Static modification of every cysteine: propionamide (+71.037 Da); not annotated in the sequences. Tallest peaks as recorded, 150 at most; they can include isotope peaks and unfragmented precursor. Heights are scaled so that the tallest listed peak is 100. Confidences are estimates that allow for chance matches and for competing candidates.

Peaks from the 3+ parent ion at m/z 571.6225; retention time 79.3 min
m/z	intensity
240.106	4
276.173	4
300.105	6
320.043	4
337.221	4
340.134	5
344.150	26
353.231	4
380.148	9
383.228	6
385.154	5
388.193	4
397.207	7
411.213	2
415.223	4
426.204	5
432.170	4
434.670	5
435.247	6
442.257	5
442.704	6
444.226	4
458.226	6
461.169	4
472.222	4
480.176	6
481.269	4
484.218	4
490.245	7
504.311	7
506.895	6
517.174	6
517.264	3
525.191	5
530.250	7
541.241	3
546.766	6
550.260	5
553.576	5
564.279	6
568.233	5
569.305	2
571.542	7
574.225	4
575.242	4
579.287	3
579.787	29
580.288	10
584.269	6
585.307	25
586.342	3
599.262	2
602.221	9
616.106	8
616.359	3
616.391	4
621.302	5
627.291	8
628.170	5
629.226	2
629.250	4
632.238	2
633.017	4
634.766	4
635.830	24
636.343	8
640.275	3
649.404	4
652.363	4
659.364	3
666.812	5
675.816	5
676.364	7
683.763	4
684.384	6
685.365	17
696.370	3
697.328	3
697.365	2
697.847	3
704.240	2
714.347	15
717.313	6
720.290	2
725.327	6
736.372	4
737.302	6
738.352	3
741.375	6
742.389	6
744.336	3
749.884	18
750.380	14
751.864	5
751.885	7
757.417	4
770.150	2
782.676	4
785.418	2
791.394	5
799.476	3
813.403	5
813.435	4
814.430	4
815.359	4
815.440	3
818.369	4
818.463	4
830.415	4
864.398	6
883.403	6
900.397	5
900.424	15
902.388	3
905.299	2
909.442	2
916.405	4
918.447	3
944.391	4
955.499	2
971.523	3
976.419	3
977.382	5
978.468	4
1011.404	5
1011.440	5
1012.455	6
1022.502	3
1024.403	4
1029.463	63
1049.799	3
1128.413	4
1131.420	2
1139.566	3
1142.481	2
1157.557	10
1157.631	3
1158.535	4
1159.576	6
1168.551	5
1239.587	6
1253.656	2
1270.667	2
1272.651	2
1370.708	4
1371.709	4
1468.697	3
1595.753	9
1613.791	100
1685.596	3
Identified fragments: 585.31 [y5]; 714.35 [y6]; 900.42 [y7]; 1029.46 [y8]; 1157.56 [y9]; 579.29 [y9 2+]; 1270.67 [y10]; 635.83 [y10 2+]; 685.37 [y11 2+]; 749.88 [y12 2+]; 1613.79 [y13]; 344.15 [b3]; 684.38 [b6]; 813.44 [b7]; 276.17 [y2-H2O]; 697.33 [y6-NH3]; 883.40 [y7-NH3]; 1011.44 [y8-H2O]; 1012.46 [y8-NH3]; 1139.57 [y9-H2O]; 676.36 [y11-H2O 2+]; 741.38 [y12-NH3 2+]; 1595.75 [y13-H2O]; 1168.55 [b10-NH3]; 444.23 [internal-KEW]; 750.38 [y12 2+ isotope]
Rank 1: VDEVIKEWEGSFFK
Confidence in the match: near certain
Alternatives: none in contention
Theoretical neutral mass: 1711.8457 Da
Cleavages seen: 9 of 13
Species: Homo sapiens
Measured neutral mass: 1711.846 Da
Order not fixed by the main ion series: G10-K14

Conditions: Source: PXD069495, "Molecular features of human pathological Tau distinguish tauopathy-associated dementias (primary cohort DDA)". Species sampled: Homo sapiens. Protein cleavage by trypsin. For these measurements the instrument was timsTOF Pro.